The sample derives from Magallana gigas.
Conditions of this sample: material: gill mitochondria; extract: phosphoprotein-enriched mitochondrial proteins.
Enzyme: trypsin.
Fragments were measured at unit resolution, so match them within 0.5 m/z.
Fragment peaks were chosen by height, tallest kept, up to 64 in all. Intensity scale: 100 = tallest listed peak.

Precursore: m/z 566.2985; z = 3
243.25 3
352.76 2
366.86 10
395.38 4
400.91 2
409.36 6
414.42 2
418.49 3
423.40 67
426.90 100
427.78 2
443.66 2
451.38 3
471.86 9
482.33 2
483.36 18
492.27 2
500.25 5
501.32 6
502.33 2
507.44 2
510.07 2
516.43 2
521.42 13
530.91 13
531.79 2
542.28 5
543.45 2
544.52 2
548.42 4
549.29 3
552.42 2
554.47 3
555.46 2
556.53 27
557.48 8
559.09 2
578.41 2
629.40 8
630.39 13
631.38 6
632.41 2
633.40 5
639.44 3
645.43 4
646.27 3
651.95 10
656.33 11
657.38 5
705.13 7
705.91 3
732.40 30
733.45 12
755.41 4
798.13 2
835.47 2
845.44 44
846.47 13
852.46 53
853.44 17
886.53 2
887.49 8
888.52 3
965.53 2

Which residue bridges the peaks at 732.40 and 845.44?
gap=113.04; residue=leucine or isoleucine (L/I); residue mass=113.08

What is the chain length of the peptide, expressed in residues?
14 residues.

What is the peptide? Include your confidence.
SRPEYVLPVNFYGR - 0.99

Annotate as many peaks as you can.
{"b6²⁺": 366.86, "y3": 395.38, "b7²⁺": 423.40, "y7²⁺": 426.90, "b8²⁺": 471.86, "y8²⁺": 483.36, "b9²⁺": 521.42, "y4": 542.28, "y4 isotope": 543.45, "b10²⁺": 578.41, "b5": 633.40, "b11²⁺": 651.95, "y5": 656.33, "y5 isotope": 657.38, "b6": 732.40, "y6": 755.41, "b7": 845.44, "b7 isotope": 846.47, "y7": 852.46, "y7 isotope": 853.44, "y8": 965.53}